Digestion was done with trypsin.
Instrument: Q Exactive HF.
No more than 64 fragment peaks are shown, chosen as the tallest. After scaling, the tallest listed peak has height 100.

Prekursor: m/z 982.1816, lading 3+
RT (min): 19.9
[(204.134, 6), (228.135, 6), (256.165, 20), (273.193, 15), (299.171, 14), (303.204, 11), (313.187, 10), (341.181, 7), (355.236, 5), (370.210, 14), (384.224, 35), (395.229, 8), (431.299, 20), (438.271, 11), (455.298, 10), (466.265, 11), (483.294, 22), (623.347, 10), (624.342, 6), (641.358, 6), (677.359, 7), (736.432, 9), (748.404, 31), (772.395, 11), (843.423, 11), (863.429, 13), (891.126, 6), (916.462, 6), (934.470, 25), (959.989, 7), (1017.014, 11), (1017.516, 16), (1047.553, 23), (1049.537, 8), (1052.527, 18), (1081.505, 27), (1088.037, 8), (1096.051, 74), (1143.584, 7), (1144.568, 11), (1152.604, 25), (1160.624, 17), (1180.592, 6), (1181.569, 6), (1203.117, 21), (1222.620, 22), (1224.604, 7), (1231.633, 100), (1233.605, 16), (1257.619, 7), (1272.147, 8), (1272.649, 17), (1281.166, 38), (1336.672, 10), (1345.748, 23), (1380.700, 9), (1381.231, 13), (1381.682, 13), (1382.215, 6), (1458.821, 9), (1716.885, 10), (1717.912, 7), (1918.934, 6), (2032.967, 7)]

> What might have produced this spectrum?
AIAQVGTISANSDEEIGKIIADAMDKVGK, 0.99

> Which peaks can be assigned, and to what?
- 204.134: y_2
- 228.135: int QV
- 256.165: b_3
- 299.171: int AQV
- 303.204: y_3
- 313.187: int IAQ
- 384.224: b_4
- 431.299: y_4
- 455.298: a_5
- 466.265: b_5-NH3
- 483.294: b_5
- 623.347: b_7-H2O
- 624.342: b_7-NH3
- 641.358: b_7
- 677.359: y_6
- 736.432: b_8-H2O
- 748.404: y_7
- 863.429: y_8
- 916.462: y_17²⁺
- 934.470: y_9
- 959.989: y_18²⁺
- 1017.014: y_19²⁺
- 1017.516: y_19²⁺ iso1
- 1047.553: y_10
- 1052.527: y_20²⁺
- 1096.051: y_21²⁺
- 1143.584: y_22-H2O²⁺
- 1152.604: y_22²⁺
- 1160.624: y_11
- 1203.117: y_23²⁺
- 1222.620: y_24-H2O²⁺
- 1231.633: y_24²⁺
- 1257.619: b_25²⁺
- 1272.147: y_25-H2O²⁺
- 1272.649: y_25-NH3²⁺
- 1281.166: y_25²⁺
- 1336.672: y_26-NH3²⁺
- 1345.748: y_13
- 1380.700: y_27²⁺
- 1458.821: y_14

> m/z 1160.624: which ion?
The ion y_11 gives the peak at m/z 1160.624; it corresponds to the last 11 residues (IIADAMDKVGK), charge 1+.

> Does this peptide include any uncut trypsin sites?
Uncut after K18 and K26; total 2.